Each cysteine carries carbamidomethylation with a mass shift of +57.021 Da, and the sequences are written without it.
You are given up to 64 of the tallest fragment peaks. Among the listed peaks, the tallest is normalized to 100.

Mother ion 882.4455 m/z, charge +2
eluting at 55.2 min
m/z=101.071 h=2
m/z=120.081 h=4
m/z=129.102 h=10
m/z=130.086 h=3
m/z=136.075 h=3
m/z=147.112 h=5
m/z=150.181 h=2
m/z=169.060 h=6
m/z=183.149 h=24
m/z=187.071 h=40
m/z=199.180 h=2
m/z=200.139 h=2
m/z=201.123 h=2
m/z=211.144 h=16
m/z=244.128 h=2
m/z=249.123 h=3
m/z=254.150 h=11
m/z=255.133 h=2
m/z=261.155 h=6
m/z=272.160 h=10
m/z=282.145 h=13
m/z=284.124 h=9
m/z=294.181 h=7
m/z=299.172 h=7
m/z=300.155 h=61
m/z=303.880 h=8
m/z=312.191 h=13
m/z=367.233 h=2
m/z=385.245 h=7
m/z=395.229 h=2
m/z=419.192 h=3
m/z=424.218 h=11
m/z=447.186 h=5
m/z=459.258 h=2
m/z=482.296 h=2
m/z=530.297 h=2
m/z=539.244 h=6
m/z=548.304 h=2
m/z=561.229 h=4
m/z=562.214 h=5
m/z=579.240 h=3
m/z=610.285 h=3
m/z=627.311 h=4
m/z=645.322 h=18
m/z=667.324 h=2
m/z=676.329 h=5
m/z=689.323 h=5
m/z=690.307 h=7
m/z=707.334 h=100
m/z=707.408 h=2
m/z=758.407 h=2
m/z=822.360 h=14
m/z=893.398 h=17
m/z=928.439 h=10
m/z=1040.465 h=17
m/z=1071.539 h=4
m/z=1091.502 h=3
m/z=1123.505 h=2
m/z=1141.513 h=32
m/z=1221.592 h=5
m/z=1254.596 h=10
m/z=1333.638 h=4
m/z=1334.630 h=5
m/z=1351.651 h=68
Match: Q(deam)GLLPLTFADPADYNK
P(correct): 99%
Modifications: deamidation on Q1; Elemental formula: C81H122N18O26; Monoisotopic mass: 1762.8778 Da; Intensity explained: 86%; Backbone bonds with an ion: 14 of 15; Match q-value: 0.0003; Taxon: Homo sapiens; Order not fixed by the main ion series: Q1-G2
What each peak is:
- imm(F), 120.081
- y1-H2O, 129.102
- y1-NH3, 130.086
- imm(Y), 136.075
- y1, 147.112
- b2-H2O, 169.060
- int LP-CO, 183.149
- b2, 187.071
- int LP, 211.144
- y2-NH3, 244.128
- int TF, 249.123
- y2, 261.155
- a3, 272.160
- b3-H2O, 282.145
- int ADP, 284.124
- int PLT-H2O, 294.181
- b3, 300.155
- int PLT, 312.191
- b4-H2O, 395.229
- y3, 424.218
- int PADY, 447.186
- int PLTF, 459.258
- int PLTFA, 530.297
- y4, 539.244
- int PADYN, 561.229
- y5, 610.285
- int PLTFAD, 645.322
- y12-H2O 2+, 667.324
- y12 2+, 676.329
- y6-H2O, 689.323
- y6-NH3, 690.307
- y6, 707.334
- y7, 822.360
- y8, 893.398
- y9, 1040.465
- y10-H2O, 1123.505
- y10, 1141.513
- y11, 1254.596
- y12-H2O, 1333.638
- y12-NH3, 1334.630
- y12, 1351.651

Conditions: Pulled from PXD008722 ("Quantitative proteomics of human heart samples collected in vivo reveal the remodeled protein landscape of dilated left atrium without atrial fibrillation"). The sample was sourced from Homo sapiens. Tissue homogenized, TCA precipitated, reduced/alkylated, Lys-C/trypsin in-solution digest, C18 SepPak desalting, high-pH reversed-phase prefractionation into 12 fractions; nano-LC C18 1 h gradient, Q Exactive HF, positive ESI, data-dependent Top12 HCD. The digesting enzyme was trypsin. Ion dissociation was performed by HCD.